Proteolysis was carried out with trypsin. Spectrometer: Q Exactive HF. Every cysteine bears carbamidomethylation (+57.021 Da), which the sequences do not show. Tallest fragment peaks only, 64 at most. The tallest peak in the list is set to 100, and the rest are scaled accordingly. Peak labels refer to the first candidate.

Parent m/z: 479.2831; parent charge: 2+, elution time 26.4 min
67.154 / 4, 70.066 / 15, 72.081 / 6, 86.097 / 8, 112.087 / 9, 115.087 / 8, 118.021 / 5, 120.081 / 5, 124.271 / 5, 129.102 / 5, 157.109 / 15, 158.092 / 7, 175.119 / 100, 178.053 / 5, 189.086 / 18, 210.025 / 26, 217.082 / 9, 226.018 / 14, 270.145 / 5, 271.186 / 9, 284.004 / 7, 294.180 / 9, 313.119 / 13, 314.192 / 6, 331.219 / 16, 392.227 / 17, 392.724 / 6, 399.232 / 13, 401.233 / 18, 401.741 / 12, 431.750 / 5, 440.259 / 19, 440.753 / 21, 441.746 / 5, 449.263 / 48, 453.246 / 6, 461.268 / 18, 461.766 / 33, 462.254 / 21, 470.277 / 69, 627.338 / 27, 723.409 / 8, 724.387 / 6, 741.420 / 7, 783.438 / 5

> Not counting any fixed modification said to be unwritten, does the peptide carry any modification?
The answer is no.

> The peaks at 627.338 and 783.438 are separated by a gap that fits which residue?
Subtraction gives 156.100, which matches the residue mass of arginine (R) (156.101).

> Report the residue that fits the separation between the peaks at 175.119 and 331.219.
The match is arginine (R): gap 156.100, residue mass 156.101.

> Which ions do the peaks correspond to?
175.119: y1 +R, 331.219: y2 +R, 401.233: y6²⁺, 399.232: b3 +RLE, 627.338: b5 +LD, 783.438: b6 +R, 392.227: b6²⁺, 157.109: y1-H2O, 158.092: y1-NH3, 314.192: y2-NH3, 392.724: y6-NH3²⁺, 470.277: precursor-H2O²⁺, 86.097: imm L/I, 112.087: imm R-NH3

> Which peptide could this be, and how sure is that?
RLELDRR (0.85)

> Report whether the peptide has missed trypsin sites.
Missed cleavages: 2; C-terminal to R1 and R6.

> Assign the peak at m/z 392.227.
Identity of m/z 392.227: b6²⁺ - the first 6 residues (RLELDR), charge 2+.